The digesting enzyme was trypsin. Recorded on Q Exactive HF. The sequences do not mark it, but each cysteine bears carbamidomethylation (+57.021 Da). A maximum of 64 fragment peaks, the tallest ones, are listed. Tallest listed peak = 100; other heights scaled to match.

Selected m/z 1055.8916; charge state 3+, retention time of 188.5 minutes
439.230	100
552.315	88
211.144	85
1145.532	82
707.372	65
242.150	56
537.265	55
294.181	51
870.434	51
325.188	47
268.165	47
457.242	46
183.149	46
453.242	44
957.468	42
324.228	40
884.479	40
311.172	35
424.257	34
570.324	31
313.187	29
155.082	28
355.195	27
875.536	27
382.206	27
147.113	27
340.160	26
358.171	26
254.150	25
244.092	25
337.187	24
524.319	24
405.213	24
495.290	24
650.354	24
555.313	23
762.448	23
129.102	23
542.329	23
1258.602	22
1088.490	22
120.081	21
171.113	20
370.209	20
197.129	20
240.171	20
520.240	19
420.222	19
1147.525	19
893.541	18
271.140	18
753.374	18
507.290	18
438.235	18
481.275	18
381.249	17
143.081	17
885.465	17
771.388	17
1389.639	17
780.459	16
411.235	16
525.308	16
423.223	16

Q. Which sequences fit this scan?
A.
1. AAVAGSIPLIPGISTVSELMLGMSYGLNEFK: 0.99

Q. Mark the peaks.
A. 147.113 y1 +K, 294.181 y2 +F, 423.223 y3 +E, 537.265 y4 +N, 650.354 y5 +L, 707.372 y6 +G, 870.434 y7 +Y, 957.468 y8 +S, 1145.532 y10 +GM, 1258.602 y11 +L, 1389.639 y12 +M, 143.081 b2 +AA, 242.150 b3 +V, 313.187 b4 +A, 370.209 b5 +G, 457.242 b6 +S, 570.324 b7 +I, 780.459 b9 +PL, 893.541 b10 +I, 129.102 y1-H2O, 405.213 y3-H2O, 520.240 y4-NH3, 439.230 b6-H2O, 552.315 b7-H2O, 762.448 b9-H2O, 875.536 b10-H2O, 542.329 a7, 155.082 internal PG, 171.113 internal AV, 183.149 internal IP-CO, 211.144 internal IP, 244.092 internal NE, 268.165 internal IPG, 324.228 internal IPL, 355.195 internal GSIP, 381.249 internal LIPG, 555.313 internal PGISTV, 120.081 immonium F

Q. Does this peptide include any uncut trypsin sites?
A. No, none.